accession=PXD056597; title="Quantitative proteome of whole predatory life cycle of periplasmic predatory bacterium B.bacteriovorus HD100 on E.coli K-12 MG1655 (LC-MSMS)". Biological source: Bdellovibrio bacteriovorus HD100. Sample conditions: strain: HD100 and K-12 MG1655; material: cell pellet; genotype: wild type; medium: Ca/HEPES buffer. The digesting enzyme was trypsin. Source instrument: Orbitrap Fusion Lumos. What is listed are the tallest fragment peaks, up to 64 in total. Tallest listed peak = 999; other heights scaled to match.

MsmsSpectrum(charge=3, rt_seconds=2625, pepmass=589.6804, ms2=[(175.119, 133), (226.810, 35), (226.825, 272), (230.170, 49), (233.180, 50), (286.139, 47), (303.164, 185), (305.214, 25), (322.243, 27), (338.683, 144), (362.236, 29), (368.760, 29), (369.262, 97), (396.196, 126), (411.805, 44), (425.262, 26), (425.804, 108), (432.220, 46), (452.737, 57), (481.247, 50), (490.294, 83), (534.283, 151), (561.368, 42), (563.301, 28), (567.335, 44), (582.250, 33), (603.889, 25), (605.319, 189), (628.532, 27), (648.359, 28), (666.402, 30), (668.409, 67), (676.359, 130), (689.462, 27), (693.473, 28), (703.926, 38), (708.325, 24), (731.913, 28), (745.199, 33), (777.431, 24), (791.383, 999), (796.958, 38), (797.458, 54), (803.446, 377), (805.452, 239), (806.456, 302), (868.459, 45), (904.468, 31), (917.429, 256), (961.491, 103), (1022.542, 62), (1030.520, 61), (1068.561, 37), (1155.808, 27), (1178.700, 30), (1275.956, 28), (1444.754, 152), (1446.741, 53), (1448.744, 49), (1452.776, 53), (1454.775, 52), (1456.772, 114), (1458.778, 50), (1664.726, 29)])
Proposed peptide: [TMTpro]-K[TMTpro]LPGTTEAADR
Probability correct: 90%
Next best: none
Formula: C64[13C]14H133N17[15N]4O24
Theoretical neutral mass: 1766.0183 Da
Cleavages seen: 6 of 10
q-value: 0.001
Marked peaks: 917.429 (y9), 175.119 (y1), 425.804 (b2^2), 369.262 (b1^2), 668.409 (b7^2), 1030.520 (y10), 797.458 (b10^2 M+1), 432.220 (y4), 703.926 (b8^2), 796.958 (b10^2), 603.889 (b6^2), 305.214 (whole tag)